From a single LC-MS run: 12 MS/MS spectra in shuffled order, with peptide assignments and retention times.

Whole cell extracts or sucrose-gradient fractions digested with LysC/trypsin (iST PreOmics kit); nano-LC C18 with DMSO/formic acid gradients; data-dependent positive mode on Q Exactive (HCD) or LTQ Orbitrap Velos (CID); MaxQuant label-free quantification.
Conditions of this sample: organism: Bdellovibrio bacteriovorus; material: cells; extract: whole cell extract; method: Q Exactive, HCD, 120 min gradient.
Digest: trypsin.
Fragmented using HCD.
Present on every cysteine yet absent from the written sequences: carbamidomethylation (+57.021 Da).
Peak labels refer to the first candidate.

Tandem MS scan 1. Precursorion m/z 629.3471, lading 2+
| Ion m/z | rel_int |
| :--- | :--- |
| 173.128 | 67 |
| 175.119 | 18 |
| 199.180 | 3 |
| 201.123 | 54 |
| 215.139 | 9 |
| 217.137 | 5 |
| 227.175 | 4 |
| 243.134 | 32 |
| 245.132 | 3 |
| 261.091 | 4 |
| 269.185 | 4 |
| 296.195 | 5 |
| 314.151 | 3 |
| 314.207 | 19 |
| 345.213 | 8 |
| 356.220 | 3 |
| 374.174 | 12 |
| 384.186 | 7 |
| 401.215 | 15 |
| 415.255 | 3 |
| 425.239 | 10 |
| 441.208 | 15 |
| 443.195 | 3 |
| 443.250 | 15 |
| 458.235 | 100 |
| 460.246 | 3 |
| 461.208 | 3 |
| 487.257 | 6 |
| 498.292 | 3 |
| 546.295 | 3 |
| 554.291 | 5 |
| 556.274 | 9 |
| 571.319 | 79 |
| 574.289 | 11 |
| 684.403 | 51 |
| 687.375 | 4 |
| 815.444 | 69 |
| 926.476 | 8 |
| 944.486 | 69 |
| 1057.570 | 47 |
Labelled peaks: 175.119 is y1+ +R | 401.215 is y3+ +PE | 458.235 is y4+ +G | 571.319 is y5+ +L | 684.403 is y6+ +I | 815.444 is y7+ +M | 944.486 is y8+ +E | 1057.570 is y9+ +L | 201.123 is b2+ +SL | 314.207 is b3+ +L | 443.250 is b4+ +E | 574.289 is b5+ +M | 687.375 is b6+ +I | 384.186 is y3-NH3+ | 441.208 is y4-NH3+ | 554.291 is y5-NH3+ | 926.476 is y8-H2O+ | 296.195 is b3-H2O+ | 425.239 is b4-H2O+ | 556.274 is b5-H2O+ | 173.128 is a2+ | 415.255 is a4+ | 546.295 is a5+ | 199.180 is int(LL-CO) | 215.139 is int(LE-CO) | 217.137 is int(MI-CO) | 227.175 is int(LL) | 243.134 is int(LE) | 245.132 is int(MI) | 261.091 is int(EM) | 356.220 is int(LLE) | 374.174 is int(LEM) | 487.257 is int(LLEM)
Match: SLLEMILGPER
P(correct): 99%
RT: 134.7 min

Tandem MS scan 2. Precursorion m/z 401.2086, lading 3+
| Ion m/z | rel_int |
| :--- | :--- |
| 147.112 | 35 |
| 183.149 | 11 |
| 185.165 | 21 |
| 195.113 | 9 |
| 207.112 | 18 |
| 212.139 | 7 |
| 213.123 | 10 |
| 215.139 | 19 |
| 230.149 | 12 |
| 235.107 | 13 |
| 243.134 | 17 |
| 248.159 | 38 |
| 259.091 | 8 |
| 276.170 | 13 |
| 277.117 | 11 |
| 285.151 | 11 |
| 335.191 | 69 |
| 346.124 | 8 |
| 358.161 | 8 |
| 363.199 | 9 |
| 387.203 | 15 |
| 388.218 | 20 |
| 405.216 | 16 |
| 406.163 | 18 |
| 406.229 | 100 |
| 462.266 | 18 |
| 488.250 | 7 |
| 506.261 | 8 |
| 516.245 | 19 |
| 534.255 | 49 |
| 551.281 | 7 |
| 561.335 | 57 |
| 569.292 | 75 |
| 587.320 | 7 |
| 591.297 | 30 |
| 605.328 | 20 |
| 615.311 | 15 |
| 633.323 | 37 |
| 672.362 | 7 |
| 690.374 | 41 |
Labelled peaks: 147.112 is y1+ +K | 248.159 is y2+ +T | 335.191 is y3+ +S | 406.229 is y4+ +A | 569.292 is y5+ +Y | 285.151 is y5++ | 276.170 is b2+ +KF | 405.216 is b3+ +E | 534.255 is b4+ +E | 633.323 is b5+ +V | 230.149 is y2-H2O+ | 388.218 is y4-H2O+ | 551.281 is y5-H2O+ | 387.203 is b3-H2O+ | 516.245 is b4-H2O+ | 615.311 is b5-H2O+ | 506.261 is a4+ | 605.328 is a5+ | 207.112 is int(YA-CO) | 235.107 is int(YA) | 259.091 is int(EE) | 277.117 is int(FE) | 358.161 is int(EEV) | 406.163 is int(FEE)
Match: KFEEVYASTK
P(correct): 99%
RT: 49.0 min

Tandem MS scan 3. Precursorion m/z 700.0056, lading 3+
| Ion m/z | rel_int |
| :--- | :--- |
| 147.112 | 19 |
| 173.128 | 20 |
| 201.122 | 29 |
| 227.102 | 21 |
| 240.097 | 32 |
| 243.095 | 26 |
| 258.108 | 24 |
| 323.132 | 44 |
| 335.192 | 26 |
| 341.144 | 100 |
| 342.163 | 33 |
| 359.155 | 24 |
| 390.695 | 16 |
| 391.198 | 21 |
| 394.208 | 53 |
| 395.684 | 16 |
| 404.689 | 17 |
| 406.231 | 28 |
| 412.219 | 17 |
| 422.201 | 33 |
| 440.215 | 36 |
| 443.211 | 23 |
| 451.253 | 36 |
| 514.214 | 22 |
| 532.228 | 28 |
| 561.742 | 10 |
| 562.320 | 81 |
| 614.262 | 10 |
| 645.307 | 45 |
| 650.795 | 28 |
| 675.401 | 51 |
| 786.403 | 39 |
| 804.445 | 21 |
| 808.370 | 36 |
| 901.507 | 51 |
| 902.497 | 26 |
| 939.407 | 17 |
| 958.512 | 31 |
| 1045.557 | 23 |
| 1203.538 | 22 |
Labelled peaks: 147.112 is y1+ +K | 335.192 is y3+ +ST | 406.231 is y4+ +A | 562.320 is y6+ +GV | 675.401 is y7+ +I | 804.445 is y8+ +E | 901.507 is y9+ +P | 451.253 is y9++ | 958.512 is y10+ +G | 1045.557 is y11+ +S | 532.228 is b5+ | 645.307 is b6+ +L | 808.370 is b7+ +Y | 404.689 is b7++ | 939.407 is b8+ +M | 394.208 is y8-NH3++ | 514.214 is b5-H2O+ | 395.684 is b7-H2O++ | 561.742 is b10-H2O++ | 227.102 is int(PE)
Match: EAHGHLYMNSGPEIGVASTK
P(correct): 99%
RT: 64.4 min

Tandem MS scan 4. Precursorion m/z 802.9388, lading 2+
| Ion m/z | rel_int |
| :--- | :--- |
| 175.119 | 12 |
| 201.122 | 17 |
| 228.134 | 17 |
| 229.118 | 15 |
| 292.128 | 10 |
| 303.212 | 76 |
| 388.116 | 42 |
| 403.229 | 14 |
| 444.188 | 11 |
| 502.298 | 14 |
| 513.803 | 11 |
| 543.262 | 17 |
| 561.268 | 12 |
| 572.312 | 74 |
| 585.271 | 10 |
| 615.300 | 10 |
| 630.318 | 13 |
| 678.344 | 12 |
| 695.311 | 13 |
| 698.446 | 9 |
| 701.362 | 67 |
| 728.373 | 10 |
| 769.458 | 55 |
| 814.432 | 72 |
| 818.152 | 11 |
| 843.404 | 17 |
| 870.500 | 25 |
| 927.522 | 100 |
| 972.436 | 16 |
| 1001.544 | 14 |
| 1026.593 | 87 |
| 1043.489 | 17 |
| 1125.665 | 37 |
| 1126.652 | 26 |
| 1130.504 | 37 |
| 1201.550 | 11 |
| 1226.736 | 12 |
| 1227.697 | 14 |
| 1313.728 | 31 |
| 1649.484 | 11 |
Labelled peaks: 175.119 is y1+ +R | 303.212 is y2+ +K | 572.312 is y5+ +GPD | 701.362 is y6+ +E | 814.432 is y7+ +I | 927.522 is y8+ +L | 1026.593 is y9+ +V | 513.803 is y9++ | 1125.665 is y10+ +V | 1313.728 is y12+ +ST | 292.128 is b3+ +AGY | 678.344 is b7+ | 561.268 is b6-H2O+ | 201.122 is int(TV)
Match: AGYSTVVLIEGPDKR
P(correct): 99%
Probable co-eluting peptide: EVVQM(ox)MTPAVVAANK/2 at m/z 802.41, with 229.118 is b2+ | 403.229 is y4+ | 502.298 is y5+ | 769.458 is y8+ | 870.500 is y9+ | 1001.544 is y10+
RT: 82.7 min

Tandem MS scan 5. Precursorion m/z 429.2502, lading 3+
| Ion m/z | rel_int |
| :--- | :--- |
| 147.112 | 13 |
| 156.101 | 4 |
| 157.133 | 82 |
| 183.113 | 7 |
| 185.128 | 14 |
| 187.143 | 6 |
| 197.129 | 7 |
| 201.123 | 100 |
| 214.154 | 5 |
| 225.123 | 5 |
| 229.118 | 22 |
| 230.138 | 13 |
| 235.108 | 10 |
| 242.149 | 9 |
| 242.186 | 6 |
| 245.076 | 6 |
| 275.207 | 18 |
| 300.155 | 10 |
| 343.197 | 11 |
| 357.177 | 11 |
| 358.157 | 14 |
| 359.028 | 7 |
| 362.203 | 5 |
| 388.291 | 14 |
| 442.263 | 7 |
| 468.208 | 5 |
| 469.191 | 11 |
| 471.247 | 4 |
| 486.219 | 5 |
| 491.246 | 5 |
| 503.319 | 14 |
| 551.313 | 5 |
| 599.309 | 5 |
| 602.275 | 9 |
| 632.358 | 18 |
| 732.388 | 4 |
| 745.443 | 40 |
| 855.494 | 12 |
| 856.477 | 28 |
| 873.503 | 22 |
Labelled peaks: 147.112 is y1+ +K | 275.207 is y2+ +K | 388.291 is y3+ +L | 503.319 is y4+ +D | 632.358 is y5+ +E | 745.443 is y6+ +L | 873.503 is y7+ +Q | 551.313 is y9++ +DI | 185.128 is b2+ +AI | 300.155 is b3+ +D | 855.494 is y7-H2O+ | 856.477 is y7-NH3+ | 157.133 is a2+ | 201.123 is int(ID-CO) | 214.154 is int(IQ-CO) | 229.118 is int(ID) | 242.149 is int(IQ) | 242.186 is int(LK) | 245.076 is int(ED) | 357.177 is int(DIQ) | 471.247 is int(LEDL) | 486.219 is int(QLED)
Match: AIDIQLEDLKK
P(correct): 99%
RT: 84.6 min

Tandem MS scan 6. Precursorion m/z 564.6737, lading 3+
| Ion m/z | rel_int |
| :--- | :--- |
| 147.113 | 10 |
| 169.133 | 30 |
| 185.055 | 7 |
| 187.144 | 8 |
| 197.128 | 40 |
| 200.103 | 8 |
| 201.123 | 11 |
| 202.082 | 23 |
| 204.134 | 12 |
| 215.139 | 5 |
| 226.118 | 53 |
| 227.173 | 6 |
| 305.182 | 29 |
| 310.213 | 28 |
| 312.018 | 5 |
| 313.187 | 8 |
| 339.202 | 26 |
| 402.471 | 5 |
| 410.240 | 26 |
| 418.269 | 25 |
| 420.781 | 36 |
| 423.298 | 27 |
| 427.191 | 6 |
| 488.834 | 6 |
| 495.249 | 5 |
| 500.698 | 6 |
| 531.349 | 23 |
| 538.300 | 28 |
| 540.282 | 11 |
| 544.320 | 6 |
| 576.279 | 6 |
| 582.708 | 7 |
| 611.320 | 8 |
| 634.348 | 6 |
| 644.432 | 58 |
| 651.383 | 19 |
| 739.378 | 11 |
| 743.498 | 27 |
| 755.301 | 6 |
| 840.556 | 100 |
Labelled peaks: 147.113 is y1+ +K | 204.134 is y2+ +G | 305.182 is y3+ +T | 418.269 is y4+ +L | 531.349 is y5+ +L | 644.432 is y6+ +I | 743.498 is y7+ +V | 840.556 is y8+ +P | 420.781 is y8++ | 202.082 is b2+ +SN | 427.191 is b4+ +PQ | 540.282 is b5+ +L | 611.320 is b6+ +A | 739.378 is b7+ +Q | 201.123 is y4-NH3++ | 185.055 is b2-NH3+ | 169.133 is int(PV-CO) | 187.144 is int(LT-CO) | 197.128 is int(PV) | 200.103 is int(AQ) | 215.139 is int(LT) | 226.118 is int(PQ) | 227.173 is int(IL) | 310.213 is int(LPV) | 313.187 is int(QLA) | 339.202 is int(PQL) | 410.240 is int(PQLA) | 423.298 is int(LPVI) | 538.300 is int(PQLAQ) | 651.383 is int(PQLAQL)
Match: SNPQLAQLPVILLTGK
P(correct): 99%
RT: 132.0 min

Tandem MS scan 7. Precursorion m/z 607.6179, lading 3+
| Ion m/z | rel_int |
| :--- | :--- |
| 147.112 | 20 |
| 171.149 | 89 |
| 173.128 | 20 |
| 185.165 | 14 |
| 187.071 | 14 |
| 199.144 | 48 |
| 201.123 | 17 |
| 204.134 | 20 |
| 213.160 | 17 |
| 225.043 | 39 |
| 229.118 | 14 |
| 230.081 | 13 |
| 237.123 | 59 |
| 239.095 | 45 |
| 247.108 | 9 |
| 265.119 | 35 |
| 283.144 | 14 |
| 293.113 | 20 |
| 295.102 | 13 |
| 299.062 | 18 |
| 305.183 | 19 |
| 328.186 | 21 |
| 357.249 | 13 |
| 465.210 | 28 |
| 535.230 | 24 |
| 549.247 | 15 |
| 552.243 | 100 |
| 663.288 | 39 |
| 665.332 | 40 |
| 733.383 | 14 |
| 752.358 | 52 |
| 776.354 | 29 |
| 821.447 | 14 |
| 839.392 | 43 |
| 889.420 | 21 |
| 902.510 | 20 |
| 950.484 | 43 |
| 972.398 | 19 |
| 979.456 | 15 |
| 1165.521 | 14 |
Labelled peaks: 147.112 is y1+ +K | 204.134 is y2+ +G | 305.183 is y3+ +T | 465.210 is y4+ +C | 552.243 is y5+ +S | 665.332 is y6+ +I | 752.358 is y7+ +S | 839.392 is y8+ +S | 199.144 is b2+ +VV | 328.186 is b3+ +E | 979.456 is y10-H2O+ | 1165.521 is y12-H2O+ | 171.149 is a2+ | 173.128 is int(SI-CO) | 187.071 is int(GE) | 201.123 is int(SI) | 229.118 is int(VE) | 265.119 is int(EY-CO) | 293.113 is int(EY)
Match: VVEYFGEGTSSISCTGK
P(correct): 99%
RT: 90.5 min

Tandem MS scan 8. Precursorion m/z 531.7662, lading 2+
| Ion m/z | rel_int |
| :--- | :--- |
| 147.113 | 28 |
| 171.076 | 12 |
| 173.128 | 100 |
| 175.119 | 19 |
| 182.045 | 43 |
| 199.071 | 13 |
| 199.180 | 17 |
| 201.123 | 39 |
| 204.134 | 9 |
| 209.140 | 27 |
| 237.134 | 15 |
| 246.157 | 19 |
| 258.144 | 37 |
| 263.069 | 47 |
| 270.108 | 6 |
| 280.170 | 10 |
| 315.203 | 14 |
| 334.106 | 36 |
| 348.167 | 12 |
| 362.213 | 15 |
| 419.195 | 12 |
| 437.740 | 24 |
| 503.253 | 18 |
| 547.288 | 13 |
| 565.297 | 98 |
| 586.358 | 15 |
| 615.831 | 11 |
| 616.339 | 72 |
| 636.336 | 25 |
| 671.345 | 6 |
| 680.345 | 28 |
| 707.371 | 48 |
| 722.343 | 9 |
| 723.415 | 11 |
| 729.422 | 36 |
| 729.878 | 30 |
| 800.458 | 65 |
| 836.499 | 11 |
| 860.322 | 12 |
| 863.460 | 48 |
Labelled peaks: 175.119 is y1+ +R | 246.157 is y2+ +A | 503.253 is y4+ +QE | 616.339 is y5+ +L | 729.422 is y6+ +I | 800.458 is y7+ +A | 263.069 is b2+ +DM(ox) | 334.106 is b3+ +A | 199.071 is b2-CH4SO+ | 270.108 is b3-CH4SO+
Match: DM(ox)AILQEAR
P(correct): 99%
Probable co-eluting peptide: SLGVAAPGTYK/2 at m/z 532.29, with 147.113 is y1+ | 201.123 is b2+ | 258.144 is b3+ | 565.297 is y5+ | 636.336 is y6+ | 707.371 is y7+ | 863.460 is y9+
RT: 65.9 min

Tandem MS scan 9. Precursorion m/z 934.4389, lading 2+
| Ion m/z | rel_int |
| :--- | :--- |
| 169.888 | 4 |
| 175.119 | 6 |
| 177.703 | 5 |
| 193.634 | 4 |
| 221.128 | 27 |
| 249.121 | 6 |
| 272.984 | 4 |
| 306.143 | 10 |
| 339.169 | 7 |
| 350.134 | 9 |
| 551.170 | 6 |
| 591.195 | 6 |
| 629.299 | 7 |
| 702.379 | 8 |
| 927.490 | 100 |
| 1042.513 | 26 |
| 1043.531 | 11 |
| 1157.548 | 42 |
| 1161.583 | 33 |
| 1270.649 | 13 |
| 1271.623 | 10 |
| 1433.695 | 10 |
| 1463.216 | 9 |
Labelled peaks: 175.119 is y1+ +R | 702.379 is y6+ | 927.490 is y8+ +PQ | 1042.513 is y9+ +D | 1157.548 is y10+ +D | 1270.649 is y11+ +L | 1433.695 is y12+ +Y | 249.121 is b2+ +TF | 306.143 is b3+ +G | 221.128 is a2+ | 350.134 is int(GEY)
Match: TFGEYLDDPQVVEEAR
P(correct): 99%
RT: 115.3 min

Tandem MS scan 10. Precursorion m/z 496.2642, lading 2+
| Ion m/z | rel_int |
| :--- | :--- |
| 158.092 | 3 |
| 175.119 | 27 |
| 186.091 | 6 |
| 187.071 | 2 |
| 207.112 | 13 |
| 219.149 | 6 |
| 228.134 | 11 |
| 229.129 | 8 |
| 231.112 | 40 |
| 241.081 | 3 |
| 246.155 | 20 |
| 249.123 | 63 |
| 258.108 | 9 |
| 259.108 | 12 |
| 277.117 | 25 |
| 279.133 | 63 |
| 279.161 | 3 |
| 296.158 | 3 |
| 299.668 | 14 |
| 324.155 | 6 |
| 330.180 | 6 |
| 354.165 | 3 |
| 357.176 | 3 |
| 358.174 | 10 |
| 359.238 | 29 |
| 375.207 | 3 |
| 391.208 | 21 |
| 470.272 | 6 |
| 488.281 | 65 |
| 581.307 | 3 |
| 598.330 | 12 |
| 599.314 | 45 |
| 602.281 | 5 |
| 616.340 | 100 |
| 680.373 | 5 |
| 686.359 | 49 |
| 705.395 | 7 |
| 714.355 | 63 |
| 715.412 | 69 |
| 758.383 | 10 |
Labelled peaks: 175.119 is y1+ +R | 246.155 is y2+ +A | 359.238 is y3+ +L | 488.281 is y4+ +E | 616.340 is y5+ +Q | 715.412 is y6+ +V | 277.117 is b2+ +EF | 158.092 is y1-NH3+ | 229.129 is y2-NH3+ | 470.272 is y4-H2O+ | 598.330 is y5-H2O+ | 599.314 is y5-NH3+ | 299.668 is y5-H2O++ | 259.108 is b2-H2O+ | 358.174 is b3-H2O+ | 249.123 is a2+ | 228.134 is int(VQ) | 258.108 is int(QE) | 357.176 is int(VQE)
Match: EFVQELAR
P(correct): 99%
RT: 76.3 min

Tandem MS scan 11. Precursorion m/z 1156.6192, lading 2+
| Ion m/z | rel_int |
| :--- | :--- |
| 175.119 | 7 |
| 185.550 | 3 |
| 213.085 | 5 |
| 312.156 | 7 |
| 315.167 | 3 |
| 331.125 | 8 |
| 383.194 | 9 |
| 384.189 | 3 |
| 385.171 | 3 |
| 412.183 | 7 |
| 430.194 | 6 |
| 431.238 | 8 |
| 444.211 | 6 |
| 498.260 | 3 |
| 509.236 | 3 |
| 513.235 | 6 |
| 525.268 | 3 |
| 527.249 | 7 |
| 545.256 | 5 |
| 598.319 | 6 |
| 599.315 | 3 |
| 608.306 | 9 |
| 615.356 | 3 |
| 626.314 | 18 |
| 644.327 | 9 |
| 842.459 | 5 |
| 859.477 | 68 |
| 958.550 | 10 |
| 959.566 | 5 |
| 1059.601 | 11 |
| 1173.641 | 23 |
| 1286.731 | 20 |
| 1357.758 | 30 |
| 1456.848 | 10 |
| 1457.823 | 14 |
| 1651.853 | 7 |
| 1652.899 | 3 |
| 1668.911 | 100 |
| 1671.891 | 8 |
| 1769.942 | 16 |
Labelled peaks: 175.119 is y1+ +R | 431.238 is y4+ +NAA | 615.356 is y6+ +AI | 859.477 is y8+ +PF | 958.550 is y9+ +V | 1059.601 is y10+ +T | 1173.641 is y11+ +N | 1286.731 is y12+ +I | 1357.758 is y13+ +A | 1456.848 is y14+ +V | 1668.911 is y16+ +PD | 1769.942 is y17+ +T | 315.167 is b4+ | 430.194 is b5+ +D | 644.327 is b7+ +LT | 842.459 is y8-NH3+ | 412.183 is b5-H2O+ | 525.268 is b6-H2O+ | 626.314 is b7-H2O+ | 312.156 is int(PDV) | 331.125 is int(GGTD) | 383.194 is int(PDVA)
Match: VGGTDLTPDVAINTVPFAINAAR
P(correct): 99%
RT: 130.4 min

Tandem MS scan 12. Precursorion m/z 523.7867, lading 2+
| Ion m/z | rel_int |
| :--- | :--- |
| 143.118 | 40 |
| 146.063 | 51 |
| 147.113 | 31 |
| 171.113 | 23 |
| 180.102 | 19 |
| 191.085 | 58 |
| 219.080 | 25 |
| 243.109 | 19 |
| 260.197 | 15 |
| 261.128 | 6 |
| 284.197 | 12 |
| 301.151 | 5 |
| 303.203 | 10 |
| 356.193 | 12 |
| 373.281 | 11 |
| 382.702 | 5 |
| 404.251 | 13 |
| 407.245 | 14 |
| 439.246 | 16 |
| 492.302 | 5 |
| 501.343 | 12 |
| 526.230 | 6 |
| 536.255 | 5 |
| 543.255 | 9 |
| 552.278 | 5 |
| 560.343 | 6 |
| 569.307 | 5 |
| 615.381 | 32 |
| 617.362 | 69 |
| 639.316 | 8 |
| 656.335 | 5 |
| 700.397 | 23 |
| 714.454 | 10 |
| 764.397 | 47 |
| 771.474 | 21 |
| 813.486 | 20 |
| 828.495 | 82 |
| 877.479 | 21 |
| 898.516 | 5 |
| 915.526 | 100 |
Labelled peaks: 147.113 is y1+ +K | 260.197 is y2+ +L | 373.281 is y3+ +L | 501.343 is y4+ +Q | 615.381 is y5+ +N | 714.454 is y6+ +V | 771.474 is y7+ +G | 828.495 is y8+ +G | 915.526 is y9+ +S | 219.080 is b2+ +MS | 191.085 is a2+ | 243.109 is int(NQ) | 301.151 is int(SGGV) | 356.193 is int(NQL)
Match: MSGGVNQLLK
P(correct): 99%
RT: 73.7 min